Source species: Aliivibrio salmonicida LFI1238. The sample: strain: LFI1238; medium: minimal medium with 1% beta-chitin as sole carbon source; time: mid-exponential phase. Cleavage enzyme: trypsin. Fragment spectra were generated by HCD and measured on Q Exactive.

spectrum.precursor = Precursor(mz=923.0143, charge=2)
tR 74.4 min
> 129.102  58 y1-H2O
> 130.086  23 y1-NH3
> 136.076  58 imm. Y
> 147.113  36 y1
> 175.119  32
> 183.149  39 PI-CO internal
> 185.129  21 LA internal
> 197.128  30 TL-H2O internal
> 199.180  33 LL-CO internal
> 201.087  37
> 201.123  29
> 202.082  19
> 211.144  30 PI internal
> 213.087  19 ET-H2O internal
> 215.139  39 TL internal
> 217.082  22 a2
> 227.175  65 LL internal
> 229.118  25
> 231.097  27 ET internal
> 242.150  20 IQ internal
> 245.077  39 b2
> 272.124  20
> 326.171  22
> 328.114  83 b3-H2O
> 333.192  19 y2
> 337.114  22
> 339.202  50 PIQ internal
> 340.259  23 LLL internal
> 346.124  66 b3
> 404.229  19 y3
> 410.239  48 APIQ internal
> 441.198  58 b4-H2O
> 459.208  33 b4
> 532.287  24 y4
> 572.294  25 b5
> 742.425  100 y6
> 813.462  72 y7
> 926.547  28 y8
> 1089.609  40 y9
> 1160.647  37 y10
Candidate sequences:
#1 DETLLLAYLAPIQAWK	99%
PTMs: none
Precursor error: +3.1 ppm
Bonds covered: 13 of 15
Protein: 2-succinyl-5-enolpyruvyl-6-hydroxy-3-cyclohexene-1-carboxylate synthase (menD, B6EJ56)
Location: 185-200
Organism: Aliivibrio salmonicida
Measured neutral mass: 1844.014 Da
Order not shown by the fragments: D1-E2, P11-I12